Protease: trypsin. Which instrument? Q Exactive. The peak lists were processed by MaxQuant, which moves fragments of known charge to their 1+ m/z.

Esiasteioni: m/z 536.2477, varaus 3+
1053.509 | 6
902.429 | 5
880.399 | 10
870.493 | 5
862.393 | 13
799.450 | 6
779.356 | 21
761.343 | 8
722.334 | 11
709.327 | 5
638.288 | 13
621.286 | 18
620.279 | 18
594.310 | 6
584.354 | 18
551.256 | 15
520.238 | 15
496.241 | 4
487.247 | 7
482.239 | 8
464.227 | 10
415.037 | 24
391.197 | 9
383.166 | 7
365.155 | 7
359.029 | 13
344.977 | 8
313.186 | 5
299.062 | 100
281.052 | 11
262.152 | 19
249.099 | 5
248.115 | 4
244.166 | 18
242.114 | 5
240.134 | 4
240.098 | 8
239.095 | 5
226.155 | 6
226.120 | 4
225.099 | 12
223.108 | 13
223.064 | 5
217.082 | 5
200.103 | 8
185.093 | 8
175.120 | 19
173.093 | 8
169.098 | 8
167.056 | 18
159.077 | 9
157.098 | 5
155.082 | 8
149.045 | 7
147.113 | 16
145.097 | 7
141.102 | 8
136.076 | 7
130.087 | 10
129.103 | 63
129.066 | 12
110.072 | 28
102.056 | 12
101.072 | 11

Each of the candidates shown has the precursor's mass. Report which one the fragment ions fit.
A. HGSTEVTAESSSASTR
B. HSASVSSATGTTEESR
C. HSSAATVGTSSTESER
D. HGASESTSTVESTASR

Candidate B: HSASVSSATGTTEESR. Matched b and y ions by option: 2 for A, 11 for B, 6 for C and 2 for D.

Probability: 0.99
Matched peaks:
mz,ion
102.06,imm. E
110.07,imm. H
175.12,y1
225.10,b2
262.15,y2
365.16,b4-H2O
383.17,b4
391.20,y3
464.23,b5-H2O
482.24,b5
520.24,y4
551.26,b6-H2O
621.29,y5
638.29,b7-H2O
709.33,b8-H2O
722.33,y6
761.34,y7-H2O
779.36,y7
862.39,y8-H2O
880.40,y8